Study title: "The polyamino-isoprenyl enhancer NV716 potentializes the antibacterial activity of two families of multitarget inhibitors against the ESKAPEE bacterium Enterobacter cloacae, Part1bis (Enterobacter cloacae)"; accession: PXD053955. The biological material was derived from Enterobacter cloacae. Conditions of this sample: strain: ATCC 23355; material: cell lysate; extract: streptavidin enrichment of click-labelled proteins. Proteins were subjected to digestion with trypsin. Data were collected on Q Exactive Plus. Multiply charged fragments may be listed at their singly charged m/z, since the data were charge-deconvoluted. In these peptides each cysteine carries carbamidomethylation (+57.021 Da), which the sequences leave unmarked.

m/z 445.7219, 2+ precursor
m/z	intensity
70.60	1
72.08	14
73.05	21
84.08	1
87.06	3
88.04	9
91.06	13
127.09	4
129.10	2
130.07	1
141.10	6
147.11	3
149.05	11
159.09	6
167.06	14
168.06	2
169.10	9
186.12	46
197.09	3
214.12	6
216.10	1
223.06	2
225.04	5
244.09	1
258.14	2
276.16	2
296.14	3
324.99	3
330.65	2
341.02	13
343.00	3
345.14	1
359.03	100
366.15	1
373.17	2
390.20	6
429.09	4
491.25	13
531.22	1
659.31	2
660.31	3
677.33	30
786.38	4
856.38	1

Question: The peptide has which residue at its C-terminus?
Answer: K, lysine.

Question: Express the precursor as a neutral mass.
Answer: 889.429 Da, the result of (m/z minus 1.00728) times 2.

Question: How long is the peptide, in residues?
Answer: Number of residues: 7.

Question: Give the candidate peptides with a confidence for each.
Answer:
1. NVWTNEK (prob. 99%)

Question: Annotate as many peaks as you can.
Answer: 72.08 = V immonium | 84.08 = K-NH3 immonium | 87.06 = a1 | 129.10 = y1-H2O | 147.11 = y1 | 159.09 = W immonium | 186.12 = a2 | 197.09 = b2-NH3 | 214.12 = b2 | 258.14 = y2-H2O | 276.16 = y2 | 330.65 = y5-NH3++ | 345.14 = TNE internal | 373.17 = y3-NH3 | 390.20 = y3 | 491.25 = y4 | 531.22 = WTNE internal | 659.31 = y5-H2O | 660.31 = y5-NH3 | 677.33 = y5

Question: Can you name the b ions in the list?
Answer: b2.

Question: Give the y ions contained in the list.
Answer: y1, y2, y3, y4 and y5.